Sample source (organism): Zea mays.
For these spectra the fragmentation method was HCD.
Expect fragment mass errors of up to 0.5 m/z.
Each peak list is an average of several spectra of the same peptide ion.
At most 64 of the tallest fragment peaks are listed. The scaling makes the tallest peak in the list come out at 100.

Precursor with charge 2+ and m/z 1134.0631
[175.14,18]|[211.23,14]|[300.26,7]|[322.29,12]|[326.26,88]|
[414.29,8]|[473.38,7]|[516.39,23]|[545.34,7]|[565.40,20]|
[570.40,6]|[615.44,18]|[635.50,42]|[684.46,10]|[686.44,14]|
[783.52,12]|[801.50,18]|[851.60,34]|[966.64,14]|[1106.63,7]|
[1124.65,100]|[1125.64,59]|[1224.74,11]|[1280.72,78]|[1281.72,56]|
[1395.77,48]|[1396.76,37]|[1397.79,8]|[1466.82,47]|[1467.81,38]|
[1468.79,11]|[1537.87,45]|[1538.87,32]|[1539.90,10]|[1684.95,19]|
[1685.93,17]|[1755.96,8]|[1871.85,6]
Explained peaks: y1 (175.14) | y2 (322.29) | y5 (635.50) | y7 (851.60) | y8 (966.64) | y10 (1124.65) | y12 (1280.72) | y13 (1395.77) | y14 (1466.82) | y15 (1537.87) | y16 (1684.95) | y17 (1755.96) | b8 (801.50) | y4-H2O (516.39) | y10-H2O (1106.63) | b6-H2O (565.40) | b8-H2O (783.52) | y12 13C (1281.72) | y13 13C (1396.76) | y14 13C (1467.81) | y15 13C (1538.87) | y16 13C (1685.93)
ID: SVPLDAFAADGVGTDTDTVLFR (confident)
Modified residues: none; Elemental formula: C100H155N25O35; Monoisotopic mass: 2266.1117 Da; Explained intensity: 72%; Cleavages seen: 12 of 21